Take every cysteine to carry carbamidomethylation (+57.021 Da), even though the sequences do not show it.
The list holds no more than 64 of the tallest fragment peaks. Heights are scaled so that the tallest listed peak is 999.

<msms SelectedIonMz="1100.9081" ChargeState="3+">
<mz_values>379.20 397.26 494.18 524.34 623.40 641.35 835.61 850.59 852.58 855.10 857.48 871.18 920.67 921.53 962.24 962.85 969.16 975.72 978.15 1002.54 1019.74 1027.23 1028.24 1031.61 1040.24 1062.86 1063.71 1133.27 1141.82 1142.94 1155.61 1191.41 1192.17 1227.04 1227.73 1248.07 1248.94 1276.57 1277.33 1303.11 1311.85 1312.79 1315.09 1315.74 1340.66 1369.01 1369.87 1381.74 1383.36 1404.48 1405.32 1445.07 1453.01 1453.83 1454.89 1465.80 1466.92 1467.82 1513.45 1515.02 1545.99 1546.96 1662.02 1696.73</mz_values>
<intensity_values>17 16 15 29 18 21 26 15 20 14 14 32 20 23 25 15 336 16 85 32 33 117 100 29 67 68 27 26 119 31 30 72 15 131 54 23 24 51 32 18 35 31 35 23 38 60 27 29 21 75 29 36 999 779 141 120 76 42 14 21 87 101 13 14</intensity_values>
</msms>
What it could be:
1. [+26.0157]-LASVPAGGAVAVSAAPGSAAPAAGSAPAAAEEKKDEK 0.35
Labelled peaks:
y9(2+)	524.34
y17(2+)	835.61
y18(2+)	871.18
y21(2+)	978.15
y22(2+)	1027.23
y23(2+)	1062.86
y25(2+)	1141.82
y26(2+)	1191.41
y27(2+)	1227.04
y29(2+)	1311.85
y31(2+)	1369.01
y32(2+)	1404.48
y33(2+)	1453.01
y33(3+)	969.16
y35(2+)	1545.99
b4	397.26
b11	920.67
b12	1019.74

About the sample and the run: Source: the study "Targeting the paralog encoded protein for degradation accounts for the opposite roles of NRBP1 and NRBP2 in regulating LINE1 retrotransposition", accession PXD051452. The origin of the sample is Homo sapiens. The sample: strain: MCF-7; material: cells; extract: immunoprecipitate, in-gel trypsin digest. Digestion was done with trypsin. Fragment m/z values are accurate only to about 0.5.